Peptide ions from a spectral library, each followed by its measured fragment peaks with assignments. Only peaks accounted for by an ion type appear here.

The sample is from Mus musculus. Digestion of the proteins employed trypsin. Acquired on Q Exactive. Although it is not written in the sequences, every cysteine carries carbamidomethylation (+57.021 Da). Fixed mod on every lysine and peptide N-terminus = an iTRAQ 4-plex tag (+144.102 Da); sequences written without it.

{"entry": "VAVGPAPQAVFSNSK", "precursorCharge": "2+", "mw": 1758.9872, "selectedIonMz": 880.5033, "mz_values": [120.081,145.108,216.184,226.118,244.177,287.220,291.215,297.155,315.215,378.247,386.287,396.224,414.283,465.246,471.304,492.289,543.294,561.309,579.323,611.403,639.396,726.389,825.464,896.495,1024.553,1104.586,1121.607,1289.698,1329.690,1346.722], "intensity_values": [9,84,18,46,58,13,43,53,100,44,46,24,58,12,51,23,10,8,59,11,28,75,27,47,8,12,53,11,9,23], "ion": ["F immonium","tag ion","a1+","internal-PQ","b1+","a2+","y1+","internal-APQ","b2+","y2+","a3+","internal-PQAV","b3+","internal-PAPQA","b4+","y3+","internal-PQAVF","y9++","y4+","a6+","b6+","y5+","y6+","y7+","y8+","y9-NH3+","y9+","y11+","y12-NH3+","y12+"]}
Certainty: high, 99%